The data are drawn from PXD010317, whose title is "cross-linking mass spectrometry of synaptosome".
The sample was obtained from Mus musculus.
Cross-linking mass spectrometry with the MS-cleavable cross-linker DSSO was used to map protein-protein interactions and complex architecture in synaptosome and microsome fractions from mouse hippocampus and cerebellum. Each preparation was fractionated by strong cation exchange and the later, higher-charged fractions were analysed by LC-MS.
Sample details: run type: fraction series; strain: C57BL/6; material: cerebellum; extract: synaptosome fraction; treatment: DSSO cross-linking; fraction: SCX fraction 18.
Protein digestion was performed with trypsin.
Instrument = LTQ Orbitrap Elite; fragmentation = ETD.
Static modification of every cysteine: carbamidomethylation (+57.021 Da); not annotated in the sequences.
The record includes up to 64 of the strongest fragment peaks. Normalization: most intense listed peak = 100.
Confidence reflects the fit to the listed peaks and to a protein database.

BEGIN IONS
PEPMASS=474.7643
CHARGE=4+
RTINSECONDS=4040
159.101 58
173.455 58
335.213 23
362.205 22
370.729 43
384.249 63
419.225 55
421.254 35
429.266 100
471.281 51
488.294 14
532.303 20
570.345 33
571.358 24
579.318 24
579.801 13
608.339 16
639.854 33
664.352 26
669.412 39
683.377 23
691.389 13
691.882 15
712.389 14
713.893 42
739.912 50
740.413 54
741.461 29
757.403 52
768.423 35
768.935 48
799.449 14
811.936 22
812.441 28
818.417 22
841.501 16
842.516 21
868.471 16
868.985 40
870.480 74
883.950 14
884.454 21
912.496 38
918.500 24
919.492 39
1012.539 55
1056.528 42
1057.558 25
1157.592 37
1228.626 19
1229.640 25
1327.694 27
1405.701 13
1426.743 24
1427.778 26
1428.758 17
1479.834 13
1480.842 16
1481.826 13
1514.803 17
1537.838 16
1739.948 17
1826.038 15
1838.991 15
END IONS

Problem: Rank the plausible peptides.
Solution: GSLSGLSQATHTAVVSKPR - 99%

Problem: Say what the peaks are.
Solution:
159.10: z_1
335.21: z_6 2+
362.21: c_4
370.73: z_7 2+
384.25: z_3
419.23: c_5
421.25: z_8 2+
471.28: z_4
532.30: c_6
570.35: z_5
571.36: z_5+H
579.32: z_17 3+
608.34: z_18 3+
639.85: z_12 2+
664.35: c_14 2+
669.41: z_6
683.38: z_13 2+
713.89: c_15 2+
739.91: z_14 2+
740.41: z_14 2+ iso1
741.46: z_7+H
757.40: c_16 2+
768.42: z_15 2+
811.94: z_16 2+
812.44: z_16 2+ iso1
841.50: z_8
868.47: z_17 2+
919.49: c_10
1056.53: c_11
1157.59: c_12
1228.63: c_13
1229.64: c_13 iso1
1327.69: c_14
1426.74: c_15
1479.83: z_14+H
1480.84: z_14+H iso1